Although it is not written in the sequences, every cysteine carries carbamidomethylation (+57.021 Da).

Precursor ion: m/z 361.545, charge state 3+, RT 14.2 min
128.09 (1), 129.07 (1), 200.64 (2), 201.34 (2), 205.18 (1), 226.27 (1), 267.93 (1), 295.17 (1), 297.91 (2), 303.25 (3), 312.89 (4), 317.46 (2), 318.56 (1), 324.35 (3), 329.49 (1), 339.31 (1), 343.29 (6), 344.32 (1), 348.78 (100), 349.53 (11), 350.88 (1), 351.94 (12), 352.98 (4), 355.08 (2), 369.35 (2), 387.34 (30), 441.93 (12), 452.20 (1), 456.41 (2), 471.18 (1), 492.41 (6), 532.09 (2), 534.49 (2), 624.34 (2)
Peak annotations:
y(3) +VAK: 317.46
y(7)^2: 348.78
y(9)^2 +AD: 441.93
y(10)^2 +T: 492.41
b(4): 387.34
b(4)-18: 369.35
b(6)-18^2: 297.91
Rank 1: VTADPKPGVAK
Confidence: 99%
PTMs: none | Molecular formula: C48H83N13O15 | Intensity explained: 68% | Cleavages seen: 4 of 10 | Observed mass: 1081.613 Da | Order not fixed by the main ion series: A3-D4, P5-G8, V9-K11

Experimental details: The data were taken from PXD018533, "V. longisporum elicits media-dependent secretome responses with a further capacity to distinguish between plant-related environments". Taxon: Verticillium longisporum. Protease used: trypsin. Data were collected with CID fragmentation on LTQ Orbitrap Velos. Fragment tolerance: 0.5 m/z.